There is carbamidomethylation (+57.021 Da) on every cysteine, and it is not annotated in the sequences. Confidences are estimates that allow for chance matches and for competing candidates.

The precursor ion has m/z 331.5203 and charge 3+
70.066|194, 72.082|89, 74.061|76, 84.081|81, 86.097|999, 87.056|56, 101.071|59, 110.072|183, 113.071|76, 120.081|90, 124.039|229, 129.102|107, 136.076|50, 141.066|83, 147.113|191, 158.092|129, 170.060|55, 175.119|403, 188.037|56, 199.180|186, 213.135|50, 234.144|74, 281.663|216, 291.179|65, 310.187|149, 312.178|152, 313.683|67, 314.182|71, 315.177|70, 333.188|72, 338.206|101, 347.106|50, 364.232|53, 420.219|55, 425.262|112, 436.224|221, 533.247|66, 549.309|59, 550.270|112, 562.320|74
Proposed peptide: GM(ox)LLHIHR (confident, 99%)
Matched intensity: 51%
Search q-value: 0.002
Peptide ends: one end was not made by the enzyme
Residues whose order the peaks leave open: G1-L3
Marked peaks: 175.119 is y1, 312.178 is y2, 425.262 is y3, 213.135 is y3^2+, 562.320 is y4, 281.663 is y4^2+, 338.206 is y5^2+, 158.092 is y1-NH3, 141.066 is b2-CH4SO, 310.187 is precursor-CH4SO^3+, 364.232 is LLH internal, 86.097 is immonium L/I, 110.072 is immonium H

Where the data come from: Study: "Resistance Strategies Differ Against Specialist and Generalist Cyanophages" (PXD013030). Sample conditions: organism: Synechococcus; treatment: cyanophage infection. Proteins were subjected to digestion with trypsin. The measurements used Q Exactive as the mass spectrometer and HCD for fragmentation.